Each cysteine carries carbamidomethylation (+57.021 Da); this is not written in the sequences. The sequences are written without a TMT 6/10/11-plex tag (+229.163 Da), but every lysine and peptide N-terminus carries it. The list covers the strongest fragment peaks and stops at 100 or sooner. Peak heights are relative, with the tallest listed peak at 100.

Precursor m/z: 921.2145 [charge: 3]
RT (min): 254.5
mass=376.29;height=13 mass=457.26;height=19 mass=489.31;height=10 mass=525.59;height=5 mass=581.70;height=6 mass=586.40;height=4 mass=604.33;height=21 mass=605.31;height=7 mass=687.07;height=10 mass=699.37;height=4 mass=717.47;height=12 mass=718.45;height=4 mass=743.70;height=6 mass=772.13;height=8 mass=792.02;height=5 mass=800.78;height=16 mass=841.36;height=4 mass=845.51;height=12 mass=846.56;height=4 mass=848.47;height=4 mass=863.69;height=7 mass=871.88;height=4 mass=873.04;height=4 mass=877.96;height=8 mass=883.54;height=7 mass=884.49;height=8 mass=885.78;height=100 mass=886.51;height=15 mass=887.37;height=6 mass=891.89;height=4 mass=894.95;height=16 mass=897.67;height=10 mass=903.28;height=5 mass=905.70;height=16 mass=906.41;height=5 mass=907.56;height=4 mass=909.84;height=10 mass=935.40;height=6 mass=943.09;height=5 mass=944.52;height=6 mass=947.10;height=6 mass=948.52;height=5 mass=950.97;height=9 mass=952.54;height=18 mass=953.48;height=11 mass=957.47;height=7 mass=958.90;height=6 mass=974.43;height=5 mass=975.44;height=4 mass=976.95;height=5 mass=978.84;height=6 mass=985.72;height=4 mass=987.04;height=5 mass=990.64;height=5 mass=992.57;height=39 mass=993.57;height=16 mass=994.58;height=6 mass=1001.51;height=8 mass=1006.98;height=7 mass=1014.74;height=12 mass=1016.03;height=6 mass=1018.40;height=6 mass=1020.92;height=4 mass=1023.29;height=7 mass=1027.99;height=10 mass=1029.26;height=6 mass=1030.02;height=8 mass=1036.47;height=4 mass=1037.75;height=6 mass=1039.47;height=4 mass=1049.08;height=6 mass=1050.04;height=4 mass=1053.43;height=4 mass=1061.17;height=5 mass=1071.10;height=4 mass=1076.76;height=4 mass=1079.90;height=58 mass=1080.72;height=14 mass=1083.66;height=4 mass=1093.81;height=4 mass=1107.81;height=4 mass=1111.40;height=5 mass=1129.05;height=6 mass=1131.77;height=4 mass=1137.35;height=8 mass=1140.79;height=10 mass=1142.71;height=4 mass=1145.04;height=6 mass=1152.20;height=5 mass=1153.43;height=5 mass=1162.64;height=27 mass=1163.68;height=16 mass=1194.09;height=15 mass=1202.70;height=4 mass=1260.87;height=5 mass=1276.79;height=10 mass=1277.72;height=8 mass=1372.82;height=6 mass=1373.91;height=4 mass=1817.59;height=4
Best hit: NLPPGPFPLPILGNIFQLDLK (99%)
Modified residues: only the fixed ones
Mass error: -4.7 ppm
Share of listed intensity explained: 55%
Measured neutral mass: 2760.622 Da
Cleavage: one end was not made by the enzyme
Order not shown by the fragments: N1-L2, P3-G5, P6-F7, P8-L9, P10-I11, N14-I15
Fragment matches: [(376.29, "y1"), (457.26, "b2"), (489.31, "y2"), (586.40, "y3-H2O"), (604.33, "y3"), (605.31, "y3 iso1"), (687.07, "b11++"), (717.47, "y4"), (718.45, "y4 iso1"), (772.13, "b13++"), (800.78, "y12++"), (845.51, "y5"), (846.56, "y5 iso1"), (885.78, "b15++"), (905.70, "y14++"), (952.54, "b7"), (953.48, "b7 iso1"), (992.57, "y6"), (993.57, "y6 iso1"), (1027.99, "y16++"), (1079.90, "b18++"), (1137.35, "b19++"), (1162.64, "b9"), (1163.68, "b9 iso1"), (1194.09, "b20++"), (1202.70, "y8-NH3"), (1276.79, "y9"), (1277.72, "y9 iso1"), (1372.82, "b11"), (1373.91, "b11 iso1")]

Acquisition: The biological source of the sample is Rattus norvegicus. Cleavage enzyme: trypsin. Spectra from Orbitrap Fusion Lumos, fragmentation method CID. Fragment tolerance: 0.5 m/z.